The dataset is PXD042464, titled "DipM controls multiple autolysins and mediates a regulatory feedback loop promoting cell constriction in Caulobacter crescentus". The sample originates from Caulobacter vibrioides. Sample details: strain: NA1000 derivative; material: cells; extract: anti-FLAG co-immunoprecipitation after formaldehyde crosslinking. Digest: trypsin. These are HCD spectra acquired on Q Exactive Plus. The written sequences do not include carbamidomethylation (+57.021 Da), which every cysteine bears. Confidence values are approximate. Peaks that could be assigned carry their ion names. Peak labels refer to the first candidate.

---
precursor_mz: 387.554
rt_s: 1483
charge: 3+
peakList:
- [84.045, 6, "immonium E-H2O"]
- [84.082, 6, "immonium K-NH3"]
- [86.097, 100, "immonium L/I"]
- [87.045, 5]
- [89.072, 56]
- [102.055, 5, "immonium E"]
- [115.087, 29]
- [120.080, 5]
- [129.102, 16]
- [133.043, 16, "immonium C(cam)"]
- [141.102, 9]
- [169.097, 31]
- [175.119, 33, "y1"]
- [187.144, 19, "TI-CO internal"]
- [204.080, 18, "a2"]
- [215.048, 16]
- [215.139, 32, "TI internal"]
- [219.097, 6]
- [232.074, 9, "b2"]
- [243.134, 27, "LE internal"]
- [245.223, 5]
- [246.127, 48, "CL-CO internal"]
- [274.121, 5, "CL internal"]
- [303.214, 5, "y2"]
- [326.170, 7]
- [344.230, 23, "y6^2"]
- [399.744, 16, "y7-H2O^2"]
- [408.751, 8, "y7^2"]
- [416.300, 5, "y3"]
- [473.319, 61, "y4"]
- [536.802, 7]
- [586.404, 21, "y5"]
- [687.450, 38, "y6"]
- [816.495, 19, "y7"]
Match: ACLETIGLKR (99%)
Elemental formula: C49H89N15O15S; Intensity explained: 73%; Cleavages seen: 8 of 9; Protein match: 6,7-dimethyl-8-ribityllumazine synthase 2 (ribH2, Q9A8J4); Residues: 138-147; Neutral mass: 1159.640 Da; Stretches of unproven order: A1-C2